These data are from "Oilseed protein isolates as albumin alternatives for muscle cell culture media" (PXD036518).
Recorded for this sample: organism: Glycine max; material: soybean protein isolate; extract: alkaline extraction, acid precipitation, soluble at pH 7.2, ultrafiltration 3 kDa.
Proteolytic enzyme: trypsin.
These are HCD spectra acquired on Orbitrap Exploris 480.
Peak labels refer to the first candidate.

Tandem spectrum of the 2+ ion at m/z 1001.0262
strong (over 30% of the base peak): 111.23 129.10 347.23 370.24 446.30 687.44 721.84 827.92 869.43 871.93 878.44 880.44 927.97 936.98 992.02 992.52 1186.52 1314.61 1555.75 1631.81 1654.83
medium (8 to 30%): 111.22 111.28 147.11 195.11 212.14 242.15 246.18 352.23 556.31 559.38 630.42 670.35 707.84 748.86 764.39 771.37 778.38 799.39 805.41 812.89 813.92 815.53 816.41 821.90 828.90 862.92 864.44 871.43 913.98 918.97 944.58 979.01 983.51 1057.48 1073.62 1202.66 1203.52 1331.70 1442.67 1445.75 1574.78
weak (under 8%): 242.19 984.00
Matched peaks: y_1-18 129.10 | y_1 147.11 | LQ internal 242.15 | b_2 242.19 | y_2 246.18 | y_3 347.23 | b_3-18 352.23 | b_3 370.24 | y_4 446.30 | b_5 556.31 | y_5 559.38 | y_6 630.42 | b_6 670.35 | y_7 687.44 | b_13(2+) 721.84 | b_14(2+) 778.38 | b_7 799.39 | y_8 815.53 | y_15(2+) 816.41 | b_15(2+) 827.92 | b_16-18(2+) 869.43 | y_16-18(2+) 871.43 | y_16-17(2+) 871.93 | b_16(2+) 878.44 | y_16(2+) 880.44 | b_17-18(2+) 918.97 | b_17(2+) 927.97 | y_17(2+) 936.98 | y_9 944.58 | precursor-18(2+) 992.02 | precursor-17(2+) 992.52 | b_9 1057.48 | y_10 1073.62 | b_10 1186.52 | y_11 1202.66 | b_11 1314.61 | y_12 1331.70 | b_13 1442.67 | y_13 1445.75 | b_14 1555.75 | y_14 1574.78 | y_15 1631.81 | b_15 1654.83
Possible sequences:
- KLQGENEEEEKGAIVTVK: 0.99
Mods: none
Chemical formula: C85H145N23O32
Monoisotopic mass: 2000.0426 Da
Mass error: -2.4 ppm
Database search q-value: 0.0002
Observed mass: 2000.038 Da